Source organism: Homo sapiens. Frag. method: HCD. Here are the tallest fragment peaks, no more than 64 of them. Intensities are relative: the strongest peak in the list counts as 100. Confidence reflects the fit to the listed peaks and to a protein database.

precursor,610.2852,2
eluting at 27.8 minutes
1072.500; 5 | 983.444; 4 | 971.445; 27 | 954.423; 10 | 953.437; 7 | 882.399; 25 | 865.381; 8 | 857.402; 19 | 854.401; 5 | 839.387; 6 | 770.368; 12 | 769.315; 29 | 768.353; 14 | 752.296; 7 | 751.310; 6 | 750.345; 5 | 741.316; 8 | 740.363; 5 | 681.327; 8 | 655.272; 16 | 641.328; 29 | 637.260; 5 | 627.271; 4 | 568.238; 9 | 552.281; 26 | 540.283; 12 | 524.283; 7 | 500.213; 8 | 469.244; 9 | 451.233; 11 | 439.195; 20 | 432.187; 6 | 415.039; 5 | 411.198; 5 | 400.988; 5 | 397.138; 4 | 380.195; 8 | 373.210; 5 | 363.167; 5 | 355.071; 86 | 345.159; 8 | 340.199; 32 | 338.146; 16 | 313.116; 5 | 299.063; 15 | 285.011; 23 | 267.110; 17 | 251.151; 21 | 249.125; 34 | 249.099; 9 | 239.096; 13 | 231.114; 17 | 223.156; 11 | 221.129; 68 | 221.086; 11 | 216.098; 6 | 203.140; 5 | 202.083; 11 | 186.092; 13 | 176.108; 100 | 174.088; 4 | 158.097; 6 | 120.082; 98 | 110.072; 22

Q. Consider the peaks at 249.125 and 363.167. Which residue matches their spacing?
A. gap=114.042; residue=asparagine (N); residue mass=114.043

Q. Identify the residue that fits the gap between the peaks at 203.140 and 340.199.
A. The gap comes to 137.059. The residue that fits is histidine (H), residue mass 137.059.

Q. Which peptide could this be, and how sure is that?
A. FTNSETAEHIA
Estimated confidence: confident

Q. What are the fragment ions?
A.
mz,ion
110.072,immonium H
120.082,immonium F
174.088,internal NS-CO
202.083,internal NS
203.140,y2
216.098,internal TN
221.129,a2
223.156,internal HI-CO
231.114,b2-H2O
249.099,internal EH-H2O
249.125,b2
251.151,internal HI
267.110,internal EH
338.146,internal AEH
340.199,y3
345.159,b3-H2O
363.167,b3
380.195,internal EHI
432.187,b4-H2O
439.195,internal TAEH
451.233,y4-H2O
469.244,y4
500.213,b9-H2O 2+
540.283,y5
641.328,y6
770.368,y7
839.387,y8-H2O
857.402,y8
953.437,y9-H2O
954.423,y9-NH3
971.445,y9
1072.500,y10

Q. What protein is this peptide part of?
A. Tyrosine-protein kinase BTK (BTK, Q06187), residues 601 to 611.

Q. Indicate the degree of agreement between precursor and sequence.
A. The deviation from the calculated m/z of 610.2831 is +3.4 ppm.

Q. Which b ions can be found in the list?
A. b2 and b3.